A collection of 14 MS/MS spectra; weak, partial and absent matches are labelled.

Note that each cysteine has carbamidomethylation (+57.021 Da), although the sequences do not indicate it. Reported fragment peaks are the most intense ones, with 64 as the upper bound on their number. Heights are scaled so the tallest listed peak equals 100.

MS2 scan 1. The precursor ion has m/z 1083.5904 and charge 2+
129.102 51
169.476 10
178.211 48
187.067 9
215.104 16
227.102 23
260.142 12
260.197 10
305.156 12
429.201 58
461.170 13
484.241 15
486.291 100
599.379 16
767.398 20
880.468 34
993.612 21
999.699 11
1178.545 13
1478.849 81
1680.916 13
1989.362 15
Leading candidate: VDVDMKPETSAPALIIPEIK
Match confidence: fairly high, 90%
Molecular formula: C97H164N22O31S
Matched intensity: 71%
Order taken from the database: V1-D2, V3-D4, M5-K6, P7-I15, P17-E18, I19-K20
Assigned peaks:
* 486.291 = y4
* 1478.849 = y14
* 429.201 = b4
* 129.102 = y1-H2O
* 880.468 = b17-H2O++
* 227.102 = internal PE
* 599.379 = y5
* 215.104 = b2
* 461.170 = internal DVDM
* 1680.916 = b16
* 260.142 = internal MK
* 260.197 = y2

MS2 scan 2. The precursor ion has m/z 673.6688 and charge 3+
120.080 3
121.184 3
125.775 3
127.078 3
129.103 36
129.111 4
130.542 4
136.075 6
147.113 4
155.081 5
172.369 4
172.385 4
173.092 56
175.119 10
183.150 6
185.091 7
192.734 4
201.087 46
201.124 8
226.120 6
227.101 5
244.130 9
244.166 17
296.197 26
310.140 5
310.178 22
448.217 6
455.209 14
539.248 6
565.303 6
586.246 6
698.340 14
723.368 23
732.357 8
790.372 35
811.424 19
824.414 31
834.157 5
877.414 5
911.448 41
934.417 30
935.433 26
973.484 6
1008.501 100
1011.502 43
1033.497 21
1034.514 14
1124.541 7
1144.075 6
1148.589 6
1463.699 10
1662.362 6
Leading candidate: AELDKPLEDPSTGNEIYK
Match confidence: fairly high, 90%
Molecular formula: C88H139N21O33
Matched intensity: 54%
Order taken from the database: A1-E2, L3-D9, G13-I16
Assigned peaks:
* 1008.501 = y9
* 173.092 = a2
* 201.087 = b2
* 1011.502 = b9
* 911.448 = y8
* 129.103 = y1-H2O
* 824.414 = y7
* 723.368 = y6
* 310.178 = y2
* 244.130 = internal DK
* 185.091 = internal PS
* 586.246 = internal PSTGNE
* 136.075 = Imm-Y
* 147.113 = y1

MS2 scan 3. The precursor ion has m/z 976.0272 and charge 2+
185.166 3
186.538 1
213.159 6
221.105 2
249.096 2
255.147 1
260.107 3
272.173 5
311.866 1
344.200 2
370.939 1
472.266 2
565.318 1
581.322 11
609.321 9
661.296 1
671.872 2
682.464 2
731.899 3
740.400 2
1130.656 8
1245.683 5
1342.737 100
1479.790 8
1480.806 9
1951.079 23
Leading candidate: VLMQHPDTFAEILAIPR
Match confidence: high, 99%
Molecular formula: C89H143N23O24S
Matched intensity: 82%
Order taken from the database: V1-L2, T8-E11, I12-I15, P16-R17
Assigned peaks:
* 1342.737 = y12
* 581.322 = a5
* 609.321 = b5
* 1480.806 = y13 isotope
* 1479.790 = y13
* 1130.656 = y10
* 213.159 = b2
* 1245.683 = y11
* 272.173 = y2
* 185.166 = a2
* 260.107 = internal MQ
* 740.400 = y13++
* 682.464 = y6
* 671.872 = y12++
* 344.200 = b3
* 255.147 = y2-NH3

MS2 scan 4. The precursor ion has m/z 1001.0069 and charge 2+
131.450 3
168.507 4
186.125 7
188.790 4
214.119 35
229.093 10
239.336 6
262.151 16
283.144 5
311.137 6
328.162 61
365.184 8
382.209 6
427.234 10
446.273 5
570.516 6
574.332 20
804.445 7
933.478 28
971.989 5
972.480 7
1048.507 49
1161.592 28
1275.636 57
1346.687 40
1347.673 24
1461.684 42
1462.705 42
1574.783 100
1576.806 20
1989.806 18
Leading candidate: VNNVLDANLDEMVQAISR
Match confidence: high, 99%
Molecular formula: C83H141N25O30S
Matched intensity: 77%
Order taken from the database: V1-N2, M12-V13, A15-I16, S17-R18
Assigned peaks:
* 1574.783 = y14
* 328.162 = b3
* 1275.636 = y11
* 1048.507 = y9
* 1461.684 = y13
* 1346.687 = y12
* 214.119 = b2
* 933.478 = y8
* 1161.592 = y10
* 574.332 = y5
* 262.151 = y2
* 229.093 = internal NN
* 427.234 = b4
* 804.445 = y7
* 186.125 = a2
* 311.137 = b3-NH3
* 446.273 = y4

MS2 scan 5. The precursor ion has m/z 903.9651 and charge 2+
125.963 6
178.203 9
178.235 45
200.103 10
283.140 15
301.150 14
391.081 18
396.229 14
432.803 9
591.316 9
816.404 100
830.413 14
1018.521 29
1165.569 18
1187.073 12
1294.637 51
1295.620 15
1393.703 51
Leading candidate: AQTIVEFIENAVETSR
Match confidence: fairly high, 90%
Molecular formula: C78H127N21O28
Matched intensity: 48%
Order taken from the database: A1-Q2, I8-A11, V12-R16
Assigned peaks:
* 1393.703 = y12
* 1294.637 = y11
* 1018.521 = y9
* 1165.569 = y10
* 283.140 = b3-H2O
* 301.150 = b3
* 396.229 = b4-H2O
* 200.103 = b2
* 591.316 = y5

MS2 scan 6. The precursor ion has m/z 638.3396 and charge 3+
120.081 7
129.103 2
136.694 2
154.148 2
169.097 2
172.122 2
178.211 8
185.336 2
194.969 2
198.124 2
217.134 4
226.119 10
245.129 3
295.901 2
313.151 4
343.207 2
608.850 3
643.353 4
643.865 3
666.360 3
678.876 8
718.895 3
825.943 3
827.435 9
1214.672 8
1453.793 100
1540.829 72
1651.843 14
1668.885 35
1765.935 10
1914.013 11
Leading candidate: FPQSPAAGPYLTPSRPAR
Match confidence: fairly high, 90%
Molecular formula: C87H133N25O24
Matched intensity: 86%
Order taken from the database: G8-R15, P16-R18
Assigned peaks:
* 1453.793 = y14
* 1540.829 = y15
* 1668.885 = y16
* 1651.843 = y16-NH3
* 1765.935 = y17
* 226.119 = internal PQ
* 678.876 = y13++
* 1214.672 = y11
* 120.081 = Imm-F
* 313.151 = internal PQS
* 643.353 = y12++
* 217.134 = a2
* 666.360 = y6-NH3
* 825.943 = y16-H2O++
* 718.895 = y14-NH3++
* 245.129 = b2
* 198.124 = internal PQ-CO
* 343.207 = y3
* 169.097 = internal PA

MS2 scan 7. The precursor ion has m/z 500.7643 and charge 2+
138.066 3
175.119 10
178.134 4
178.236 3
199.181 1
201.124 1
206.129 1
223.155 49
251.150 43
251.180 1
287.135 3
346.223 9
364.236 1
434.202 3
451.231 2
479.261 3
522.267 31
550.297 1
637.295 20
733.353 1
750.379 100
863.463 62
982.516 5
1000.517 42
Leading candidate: HLLDAFER
Match confidence: high, 99%
Molecular formula: C45H69N13O13
Matched intensity: 95%
Order taken from the database: F6-E7
Assigned peaks:
* 750.379 = y6
* 863.463 = y7
* 223.155 = a2
* 251.150 = b2
* 1000.517 = p
* 522.267 = y4
* 637.295 = y5
* 175.119 = y1
* 346.223 = b3-H2O
* 434.202 = y3-NH3
* 287.135 = y2-NH3
* 479.261 = b4
* 451.231 = y3
* 550.297 = b5
* 364.236 = b3
* 733.353 = y6-NH3

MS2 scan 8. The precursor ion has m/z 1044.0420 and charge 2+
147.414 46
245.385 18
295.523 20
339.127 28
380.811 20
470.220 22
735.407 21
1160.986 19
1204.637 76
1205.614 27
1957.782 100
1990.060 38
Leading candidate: (pyro)-QASSLISNVPDKEPTPPPAR
Match confidence: low, 60%
Assigned peaks:
* 1204.637 = y11
* 339.127 = b4-H2O
* 1205.614 = b12-H2O
* 470.220 = b5
* 735.407 = y7

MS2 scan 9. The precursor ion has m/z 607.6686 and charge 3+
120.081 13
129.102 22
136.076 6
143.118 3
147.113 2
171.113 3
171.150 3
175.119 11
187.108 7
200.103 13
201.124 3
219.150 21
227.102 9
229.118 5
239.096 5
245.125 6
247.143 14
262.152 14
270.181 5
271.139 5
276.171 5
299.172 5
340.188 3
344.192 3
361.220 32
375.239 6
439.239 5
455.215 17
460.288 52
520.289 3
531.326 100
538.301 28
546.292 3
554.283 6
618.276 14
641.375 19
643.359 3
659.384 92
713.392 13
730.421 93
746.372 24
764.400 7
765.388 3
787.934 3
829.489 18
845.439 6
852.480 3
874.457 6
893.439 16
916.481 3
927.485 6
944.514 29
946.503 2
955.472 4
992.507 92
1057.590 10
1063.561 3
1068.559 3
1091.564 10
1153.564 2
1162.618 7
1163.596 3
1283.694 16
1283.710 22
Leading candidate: VFKYPELDVAQAVVSR
Match confidence: high, 99%
Molecular formula: C84H133N21O24
Matched intensity: 83%
Order taken from the database: V1-F2, P5-E6
Assigned peaks:
* 531.326 = y5
* 730.421 = y7
* 659.384 = y6
* 992.507 = b8
* 460.288 = y4
* 361.220 = y3
* 944.514 = y9
* 538.301 = b4
* 219.150 = a2
* 641.375 = y6-H2O
* 829.489 = y8
* 455.215 = internal PELD
* 1283.694 = y12
* 262.152 = y2
* 247.143 = b2
* 713.392 = y7-NH3
* 200.103 = internal AQ
* 120.081 = Imm-F
* 175.119 = y1
* 1057.590 = y10
* 227.102 = internal PE
* 764.400 = b6
* 1162.618 = b10
* 187.108 = internal VS
* 245.125 = y2-NH3
* 136.076 = Imm-Y
* 375.239 = b3
* 927.485 = y9-NH3
* 554.283 = internal PELDV
* 270.181 = internal AVV
* 229.118 = internal LD
* 299.172 = internal VAQ
* 276.171 = internal FK
* 271.139 = internal AQA
* 201.124 = internal LD-CO
* 340.188 = internal PEL
* 520.289 = b4-H2O
* 171.113 = internal VA
* 787.934 = y14++
* 344.192 = y3-NH3
* 143.118 = internal VA-CO
* 546.292 = b9++

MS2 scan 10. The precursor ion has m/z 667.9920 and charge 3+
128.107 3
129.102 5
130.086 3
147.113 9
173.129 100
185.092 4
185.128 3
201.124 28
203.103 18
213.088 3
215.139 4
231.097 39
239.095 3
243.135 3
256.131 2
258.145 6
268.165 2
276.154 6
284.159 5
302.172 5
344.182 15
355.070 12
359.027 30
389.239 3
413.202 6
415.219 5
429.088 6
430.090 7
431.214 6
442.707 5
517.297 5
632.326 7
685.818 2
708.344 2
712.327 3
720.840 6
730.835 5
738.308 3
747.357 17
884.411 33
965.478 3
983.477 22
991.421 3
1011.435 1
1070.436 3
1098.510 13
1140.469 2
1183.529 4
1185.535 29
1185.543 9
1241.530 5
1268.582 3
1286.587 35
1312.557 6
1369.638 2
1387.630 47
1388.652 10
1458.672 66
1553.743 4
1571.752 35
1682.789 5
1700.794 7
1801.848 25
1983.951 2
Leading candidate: TVTEIATTSDVHDDQLEK
Match confidence: high, 99%
Molecular formula: C83H136N22O35
Matched intensity: 84%
Order taken from the database: T1-V2
Assigned peaks:
* 173.129 = a2
* 1458.672 = y13
* 1387.630 = y12
* 231.097 = internal TE
* 1571.752 = y14
* 1286.587 = y11
* 884.411 = y7
* 1185.535 = y10
* 201.124 = b2
* 1801.848 = y16
* 983.477 = y8
* 203.103 = internal TT
* 747.357 = y6
* 344.182 = internal TEI
* 1098.510 = y9
* 147.113 = y1
* 1700.794 = y15
* 632.326 = y5
* 276.154 = y2
* 431.214 = b4
* 413.202 = b4-H2O
* 720.840 = y13-H2O++
* 258.145 = y2-H2O
* 302.172 = b3
* 284.159 = b3-H2O
* 442.707 = y7++
* 129.102 = y1-H2O
* 517.297 = y4
* 1682.789 = y15-H2O
* 415.219 = internal TEIA
* 215.139 = internal EI-CO
* 1553.743 = y14-H2O
* 185.092 = internal TT-H2O
* 213.088 = internal TE-H2O
* 243.135 = internal EI
* 130.086 = y1-NH3
* 185.128 = internal IA
* 389.239 = y3
* 965.478 = y8-H2O
* 1268.582 = y11-H2O
* 1369.638 = y12-H2O
* 685.818 = b13++

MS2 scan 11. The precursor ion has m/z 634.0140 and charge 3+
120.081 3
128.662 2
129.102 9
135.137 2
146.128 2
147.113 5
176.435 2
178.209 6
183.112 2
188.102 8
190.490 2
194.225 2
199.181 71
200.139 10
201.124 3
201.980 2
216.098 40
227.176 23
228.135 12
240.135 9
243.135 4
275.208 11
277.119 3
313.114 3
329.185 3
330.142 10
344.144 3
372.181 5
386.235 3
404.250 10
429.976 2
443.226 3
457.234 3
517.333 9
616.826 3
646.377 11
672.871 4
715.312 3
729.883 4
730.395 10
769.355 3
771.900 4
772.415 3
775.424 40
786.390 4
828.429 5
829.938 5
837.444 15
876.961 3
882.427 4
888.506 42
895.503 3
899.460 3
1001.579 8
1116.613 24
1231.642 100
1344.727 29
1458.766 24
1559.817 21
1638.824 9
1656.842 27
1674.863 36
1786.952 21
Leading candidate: ILNTNIDDILEEIEKK
Match confidence: high, 99%
Molecular formula: C83H142N20O30
Matched intensity: 80%
Order taken from the database: none
Assigned peaks:
* 1231.642 = y10
* 199.181 = a2
* 888.506 = y7
* 775.424 = y6
* 216.098 = internal NT
* 1344.727 = y11
* 1656.842 = y14-NH3
* 1116.613 = y9
* 1458.766 = y12
* 227.176 = b2
* 1559.817 = y13
* 1786.952 = y15
* 228.135 = internal LN
* 275.208 = y2
* 646.377 = y5
* 404.250 = y3
* 200.139 = internal LN-CO
* 330.142 = internal NTN
* 129.102 = y1-H2O
* 517.333 = y4
* 1001.579 = y8
* 188.102 = internal NT-CO
* 828.429 = y14-H2O++
* 147.113 = y1
* 771.900 = y13-NH3++
* 243.135 = internal LE
* 729.883 = y12++
* 672.871 = y11++
* 882.427 = b8-NH3
* 344.144 = internal IDD
* 443.226 = internal LNTN
* 329.185 = internal LNT
* 386.235 = y3-H2O

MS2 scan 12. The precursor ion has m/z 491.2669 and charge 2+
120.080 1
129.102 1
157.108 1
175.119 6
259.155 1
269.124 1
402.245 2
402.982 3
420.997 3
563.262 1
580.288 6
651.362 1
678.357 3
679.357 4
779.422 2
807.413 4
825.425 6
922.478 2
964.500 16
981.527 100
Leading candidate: RFFEVQR
Match confidence: high, 99%
Molecular formula: C45H68N14O11
Matched intensity: 83%
Order taken from the database: F3-E4
Assigned peaks:
* 981.527 = p
* 825.425 = y6
* 580.288 = b4
* 175.119 = y1
* 679.357 = b5
* 807.413 = b6
* 678.357 = y5
* 779.422 = a6
* 402.245 = y3
* 157.108 = y1-H2O
* 120.080 = Imm-F
* 651.362 = a5
* 563.262 = b4-NH3

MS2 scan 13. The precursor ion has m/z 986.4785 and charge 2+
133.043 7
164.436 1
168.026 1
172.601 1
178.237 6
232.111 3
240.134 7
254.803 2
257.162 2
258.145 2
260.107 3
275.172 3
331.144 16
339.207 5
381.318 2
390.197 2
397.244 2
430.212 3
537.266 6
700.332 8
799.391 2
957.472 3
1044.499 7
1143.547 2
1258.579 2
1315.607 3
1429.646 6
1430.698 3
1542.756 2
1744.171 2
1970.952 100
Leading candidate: AVCVLNGDVSGTVYFDQK
Match confidence: high, 99%
Molecular formula: C86H134N22O29S
Matched intensity: 36%
Order taken from the database: A1-C3, G11-T12, Q17-K18
Assigned peaks:
* 331.144 = b3
* 700.332 = y5
* 1044.499 = y9
* 133.043 = Imm-C(cam)
* 1429.646 = y13
* 537.266 = y4
* 957.472 = y8
* 1315.607 = y12
* 430.212 = b4
* 275.172 = y2
* 1542.756 = y14
* 390.197 = y3
* 1143.547 = y10
* 258.145 = y2-NH3
* 1258.579 = y11
* 799.391 = y6
* 257.162 = y2-H2O

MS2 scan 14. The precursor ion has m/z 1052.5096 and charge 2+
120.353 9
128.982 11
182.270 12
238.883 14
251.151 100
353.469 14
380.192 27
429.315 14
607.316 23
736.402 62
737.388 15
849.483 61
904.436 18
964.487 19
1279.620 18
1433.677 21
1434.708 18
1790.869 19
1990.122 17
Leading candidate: LHENLM(ox)ANNSDLPSYLTR
Match confidence: low, 45%
Also possible: LHENLM(ox)ANNSDLPSYITR (low, 45%)
The sequence fits with Ile and with Leu.
Assigned peaks for the leading candidate:
* 251.151 = b2
* 736.402 = y6
* 849.483 = y7
* 380.192 = b3
* 607.316 = b5
* 1279.620 = y11

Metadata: The study's record names Spodoptera frugiperda and Trichoplusia ni. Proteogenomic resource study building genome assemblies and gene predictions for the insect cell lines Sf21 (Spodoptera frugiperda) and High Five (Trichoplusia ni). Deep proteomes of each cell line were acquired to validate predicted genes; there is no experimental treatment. Proteolysis was carried out with trypsin. Processing: isotope clusters collapsed and converted to charge 1; other peaks left as measured.